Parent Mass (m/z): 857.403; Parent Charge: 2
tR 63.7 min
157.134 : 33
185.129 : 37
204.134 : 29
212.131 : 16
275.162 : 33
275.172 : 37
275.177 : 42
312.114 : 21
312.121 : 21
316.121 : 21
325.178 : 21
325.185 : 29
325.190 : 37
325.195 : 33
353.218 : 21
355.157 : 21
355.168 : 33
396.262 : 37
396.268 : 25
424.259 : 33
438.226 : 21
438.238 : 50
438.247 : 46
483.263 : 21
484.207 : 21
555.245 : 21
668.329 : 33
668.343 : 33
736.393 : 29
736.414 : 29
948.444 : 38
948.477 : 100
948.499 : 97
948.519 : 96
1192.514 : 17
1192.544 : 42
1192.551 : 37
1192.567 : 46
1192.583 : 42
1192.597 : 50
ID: ALAS[Phospho]VDEPDGGALYAGK (prob. 99%)
PTMs: phosphorylation on S4
Formula: C71H113N18O29P
Calculated monoisotopic mass: 1712.7658 Da
Matched intensity: 31%
Cleavages seen: 7 of 16
Protein's organism: Chlamydomonas reinhardtii
Order not shown by the fragments: A1-L2, A3-V5, D6-E7, P8-D9, G10-L13, G16-K17
Interpreted peaks: y2 204.134 | y3 275.172 | y4 438.238 | y8 736.393 | y10 948.477 | y12 1192.551 | b2 185.129 | b4-H3PO4 325.185 | b5-H3PO4 424.259 | b7-H3PO4 668.329 | a2 157.134

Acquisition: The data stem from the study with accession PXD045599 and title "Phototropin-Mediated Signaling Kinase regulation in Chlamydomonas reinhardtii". Sample: Chlamydomonas reinhardtii. Digestion protease: trypsin. MS instrument: TripleTOF 5600.